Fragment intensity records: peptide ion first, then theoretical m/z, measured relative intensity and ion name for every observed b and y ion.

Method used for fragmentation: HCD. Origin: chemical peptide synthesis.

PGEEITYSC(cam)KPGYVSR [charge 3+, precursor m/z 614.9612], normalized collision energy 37
155.081	19	b2
175.119	9	y1
262.151	3	y2
284.124	17	b3
339.682	6	y6^2
361.219	3	y3
403.730	1	y7^2
413.167	28	b4
483.745	2	y8^2
524.283	3	y4
526.251	7	b5
527.261	3	y9^2
581.304	14	y5
608.793	4	y10^2
627.298	4	b6
659.316	8	y11^2
678.357	100	y6
715.858	3	y12^2
790.362	2	b7
806.452	9	y7
873.412	4	y15^2
877.394	1	b8
966.483	7	y8
1053.515	14	y9
1216.578	8	y10
1317.626	8	y11
1430.710	1	y12

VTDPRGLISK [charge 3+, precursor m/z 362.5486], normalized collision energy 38
147.113	92	y1
201.123	13	b2
234.145	100	y2
347.229	7	y3
385.748	61	y7^2
517.334	7	y5
673.436	3	y6
770.488	19	y7

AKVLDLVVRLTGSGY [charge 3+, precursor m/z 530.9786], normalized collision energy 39
182.081	100	y1
200.139	45	b2
239.103	41	y2
264.163	1	b5^2
299.208	26	b3
326.135	2	y3
383.156	1	y4
412.292	7	b4
484.204	1	y5
497.824	4	b9^2
527.319	9	b5
604.890	1	b11^2
633.401	1	b12^2
640.403	6	b6
676.917	1	b13^2
705.427	1	b14^2
739.471	3	b7
753.389	3	y7
838.540	1	b8
852.457	10	y8
951.526	2	y9
994.641	1	b9
1064.610	1	y10
1107.725	1	b10
1265.794	1	b12

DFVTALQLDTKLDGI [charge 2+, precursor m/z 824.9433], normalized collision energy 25
132.102	14	y1
189.123	27	y2
263.103	100	b2
304.150	17	y3
362.171	60	b3
463.219	29	b4
534.256	38	b5
545.329	11	y5
558.319	13	y10^2
644.361	11	y12^2
646.377	26	y6
647.340	53	b6
761.404	44	y7
775.398	19	b7
874.488	71	y8
888.483	28	b8
1002.547	59	y9
1115.631	72	y10
1186.668	31	y11
1287.715	57	y12
1345.736	26	b12
1460.763	25	b13

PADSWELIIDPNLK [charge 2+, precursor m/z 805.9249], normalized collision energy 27
147.113	4	y1
169.097	11	b2
260.197	4	y2
284.124	25	b3
371.156	17	b4
374.240	3	y3
471.293	100	y4
557.235	12	b5
586.320	29	y5
686.278	24	b6
699.404	35	y6
799.362	33	b7
812.488	38	y7
912.446	23	b8
925.572	33	y8
1025.530	10	b9
1054.614	32	y9
1140.557	21	b10
1237.610	1	b11
1240.694	13	y10
1327.726	9	y11
1351.653	2	b12
1442.753	13	y12
1464.737	1	b13
1513.790	5	y13

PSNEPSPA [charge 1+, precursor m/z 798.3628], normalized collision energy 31
185.092	11	b2
187.108	75	y2
299.135	29	b3
371.193	47	y4
428.178	100	b4
612.262	26	b6

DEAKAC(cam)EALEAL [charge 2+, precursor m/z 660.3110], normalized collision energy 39
132.102	100	y1
203.139	67	y2
245.077	61	b2
316.114	20	b3
332.182	2	y3
338.142	4	b6^2
402.663	15	b7^2
438.182	7	b8^2
444.209	9	b4
515.246	31	b5
675.277	12	b6
804.319	37	b7
875.356	50	b8
988.440	12	b9

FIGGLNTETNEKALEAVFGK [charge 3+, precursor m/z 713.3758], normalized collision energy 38
147.113	68	y1
204.134	90	y2
261.158	100	y5^2
261.160	100	b2
351.203	100	y3
450.271	19	y4
521.308	36	y5
650.351	26	y6
763.435	17	y7
834.472	25	y8
962.567	33	y9
996.507	26	b19^2
1205.652	19	y11
1306.700	12	y12

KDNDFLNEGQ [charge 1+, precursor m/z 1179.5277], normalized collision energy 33
147.076	8	y1
204.098	7	y2
244.129	15	b2
333.140	6	y3
358.172	25	b3
447.183	10	y4
473.199	75	b4
620.267	51	b5
707.336	10	y6
733.352	100	b6
847.394	37	b7
976.437	41	b8
1033.458	16	b9

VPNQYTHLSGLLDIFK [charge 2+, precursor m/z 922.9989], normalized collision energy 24
147.113	10	y1
197.128	6	b2
294.181	50	y2
311.171	5	b3
407.265	34	y3
439.230	17	b4
522.292	19	y4
549.272	2	b10^2
602.293	18	b5
605.814	3	b11^2
622.356	1	y11^2
635.376	11	y5
662.356	3	b12^2
703.341	11	b6
703.888	2	y12^2
719.870	63	b13^2
748.460	3	y6
767.917	14	y13^2
776.412	20	b14^2
805.482	13	y7
824.938	43	y14^2
840.400	14	b7
849.946	10	b15^2
873.465	100	y15^2
892.514	38	y8
953.484	27	b8
1005.598	18	y9
1040.516	8	b9
1097.537	2	b10
1142.657	22	y10
1210.621	9	b11
1243.704	24	y11
1323.706	9	b12
1406.768	12	y12
1438.733	20	b13
1534.826	3	y13
1551.817	19	b14
1648.869	6	y14
1698.885	4	b15

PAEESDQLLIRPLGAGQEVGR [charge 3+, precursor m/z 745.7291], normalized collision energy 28
169.097	66	b2
175.119	16	y1
232.140	24	y2
298.140	40	b3
331.209	16	y3
427.182	24	b4
492.267	6	y10^2
514.214	6	b5
570.318	41	y11^2
588.310	22	y5
629.241	9	b6
683.402	29	y13^2
739.944	14	y14^2
773.390	7	y8
803.973	58	y15^2
861.487	28	y16^2
905.003	75	y17^2
969.524	76	y18^2
983.527	15	y10
1034.045	100	y19^2
1069.564	82	y20^2

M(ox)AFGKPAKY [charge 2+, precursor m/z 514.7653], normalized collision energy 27
182.081	40	y1
219.080	77	b2
310.176	19	y2
366.148	55	b3
381.213	3	y3
405.729	17	y7^2
423.170	6	b4
424.228	62	b8^2
441.248	5	y8^2
478.266	61	y4
551.265	8	b5
606.361	6	y5
663.382	67	y6
719.354	17	b7
810.451	100	y7
847.449	13	b8
881.488	26	y8